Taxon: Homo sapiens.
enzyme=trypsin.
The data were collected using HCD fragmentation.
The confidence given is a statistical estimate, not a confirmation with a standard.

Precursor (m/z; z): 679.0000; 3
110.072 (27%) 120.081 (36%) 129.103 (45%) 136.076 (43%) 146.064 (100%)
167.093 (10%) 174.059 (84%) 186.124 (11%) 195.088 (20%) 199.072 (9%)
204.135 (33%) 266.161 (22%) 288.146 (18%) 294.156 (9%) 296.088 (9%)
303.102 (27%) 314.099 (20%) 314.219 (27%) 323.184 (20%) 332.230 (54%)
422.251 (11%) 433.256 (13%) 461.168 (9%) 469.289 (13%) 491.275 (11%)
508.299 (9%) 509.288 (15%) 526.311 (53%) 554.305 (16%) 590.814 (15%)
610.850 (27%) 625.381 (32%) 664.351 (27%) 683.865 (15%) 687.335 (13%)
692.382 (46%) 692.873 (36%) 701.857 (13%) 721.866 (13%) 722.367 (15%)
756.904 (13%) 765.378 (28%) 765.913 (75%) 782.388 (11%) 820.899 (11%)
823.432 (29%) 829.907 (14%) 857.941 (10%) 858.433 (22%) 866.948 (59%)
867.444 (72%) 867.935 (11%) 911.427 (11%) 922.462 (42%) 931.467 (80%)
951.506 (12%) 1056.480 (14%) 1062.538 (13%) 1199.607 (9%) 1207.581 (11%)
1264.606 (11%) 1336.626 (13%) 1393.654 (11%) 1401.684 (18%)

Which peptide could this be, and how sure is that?
(+42.01)-MESDFYLRYYVGHKGK (confidence 99%)

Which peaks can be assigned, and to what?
{"110.072": "immonium H", "120.081": "immonium F", "129.103": "y1-H2O", "136.076": "immonium Y", "146.064": "a1", "167.093": "int(GH-CO)", "174.059": "b1", "186.124": "y2-H2O", "195.088": "int(GH)", "204.135": "y2", "266.161": "int(HK)", "294.156": "int(VGH)", "303.102": "b2", "314.219": "y3-H2O", "323.184": "int(GHK)", "332.230": "y3", "422.251": "int(VGHK)", "433.256": "int(YLR)", "469.289": "y4", "509.288": "y5-NH3", "526.311": "y5", "554.305": "y9²⁺", "610.850": "y10²⁺", "625.381": "y6", "683.865": "y11-NH3²⁺", "692.382": "y11²⁺", "765.913": "y12²⁺", "823.432": "y13²⁺", "857.941": "y14-H2O²⁺", "858.433": "y14-NH3²⁺", "866.948": "y14²⁺", "867.444": "y14²⁺ isotope", "922.462": "y15-H2O²⁺", "931.467": "y15²⁺", "951.506": "y8"}

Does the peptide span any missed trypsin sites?
2 skipped, after R8 and K14.

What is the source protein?
Protein mago nashi homolog (MAGOH, P61326), residues 1 to 16.

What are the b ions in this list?
b1 and b2.